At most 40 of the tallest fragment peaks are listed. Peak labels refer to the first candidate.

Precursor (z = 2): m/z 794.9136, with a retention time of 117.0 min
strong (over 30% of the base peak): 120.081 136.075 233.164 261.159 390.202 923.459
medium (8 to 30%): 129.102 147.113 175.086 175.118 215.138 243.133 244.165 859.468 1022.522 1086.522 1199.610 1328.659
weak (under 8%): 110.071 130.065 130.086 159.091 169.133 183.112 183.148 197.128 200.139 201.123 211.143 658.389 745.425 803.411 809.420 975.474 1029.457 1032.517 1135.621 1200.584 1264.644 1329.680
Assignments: 233.16 a2; 120.08 immonium F; 261.16 b2; 390.20 b3; 136.08 immonium Y; 923.46 y8; 1022.52 y9-CH4SO; 244.17 y2; 1086.52 y9; 215.14 IE-CO internal; 129.10 y1-H2O; 859.47 y8-CH4SO; 147.11 y1; 243.13 IE internal; 1328.66 y11; 1199.61 y10; 809.42 y7; 745.43 y7-CH4SO; 658.39 y6-CH4SO; 183.15 LP-CO internal; 211.14 LP internal; 130.09 y1-NH3
Best hit: FIELYNSAFM(ox)LPK [90%]
Molecular formula: C76H113N15O20S
Precursor error: +7.5 ppm
Intensity explained: 81%
Protein match: SRGAP (MEDL_34424, A0A8S3SW40)
Location: 292-304
Taxon: Mytilus edulis
Neutral mass: 1587.813 Da

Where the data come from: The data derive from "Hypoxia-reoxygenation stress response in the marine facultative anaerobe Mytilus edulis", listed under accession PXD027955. In terms of species, the sample is from Mytilus edulis. The proteins were cleaved with trypsin. Spectra were acquired on Q Exactive.